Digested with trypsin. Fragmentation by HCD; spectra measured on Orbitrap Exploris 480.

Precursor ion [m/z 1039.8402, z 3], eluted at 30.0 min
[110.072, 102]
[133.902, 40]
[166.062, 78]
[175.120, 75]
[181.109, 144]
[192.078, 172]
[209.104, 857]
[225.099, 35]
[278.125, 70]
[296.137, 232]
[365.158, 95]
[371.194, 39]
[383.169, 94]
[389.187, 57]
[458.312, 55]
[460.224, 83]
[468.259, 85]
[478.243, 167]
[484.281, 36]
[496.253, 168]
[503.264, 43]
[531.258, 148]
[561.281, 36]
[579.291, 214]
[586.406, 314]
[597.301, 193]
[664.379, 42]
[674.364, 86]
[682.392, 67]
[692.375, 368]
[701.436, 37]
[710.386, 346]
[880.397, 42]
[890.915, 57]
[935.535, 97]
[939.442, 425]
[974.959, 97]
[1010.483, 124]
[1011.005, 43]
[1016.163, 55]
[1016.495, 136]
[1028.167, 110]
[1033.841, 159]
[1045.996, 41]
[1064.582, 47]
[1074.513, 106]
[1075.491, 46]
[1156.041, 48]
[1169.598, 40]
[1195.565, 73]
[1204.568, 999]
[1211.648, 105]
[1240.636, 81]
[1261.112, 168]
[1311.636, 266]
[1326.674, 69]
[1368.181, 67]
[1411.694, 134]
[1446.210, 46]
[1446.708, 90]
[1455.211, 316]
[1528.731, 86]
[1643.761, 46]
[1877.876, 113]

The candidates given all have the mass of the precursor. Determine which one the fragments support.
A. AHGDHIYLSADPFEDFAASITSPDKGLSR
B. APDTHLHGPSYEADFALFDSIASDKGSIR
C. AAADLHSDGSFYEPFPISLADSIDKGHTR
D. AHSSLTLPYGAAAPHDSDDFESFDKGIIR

D
Looking at matched b and y ions, we get 3 for A, 1 for B, 2 for C and 32 for D.

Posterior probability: 99%
Ion assignments:
ion	m/z
y22^2+	1204.57
b2	209.10
y16^2+	939.44
b7-18	692.38
b7	710.39
y27^2+	1455.21
y5	586.41
y24^2+	1311.64
b3	296.14
b6-18	579.29
b6	597.30
b5	496.25
y23^2+	1261.11
b5-18	478.24
precursor-18^3+	1033.84
internal-PYGAAA	531.26
a2	181.11
y28^3+ isotope	1016.50
y26^2+	1411.69
y18^2+	1010.48
y16	1877.88
y20^2+	1074.51
y10	1211.65
Imm-H	110.07
y17^2+	974.96
y8	935.54
b4-18	365.16
b4	383.17
y27-17^2+	1446.71
y13	1528.73
a5	468.26
internal-PYGAA	460.22
b13	1240.64
y1	175.12
y22-18^2+	1195.57
b3-18	278.13
y11	1326.67
y25^2+	1368.18
a7	682.39
internal-PYGA	389.19
y15^2+	890.92
y4	458.31
y28^3+	1016.16
y21^2+	1156.04
y9	1064.58
y14	1643.76
y27-18^2+	1446.21
y19^2+	1046.00
b12	1169.60
y6	701.44
internal-HS	225.10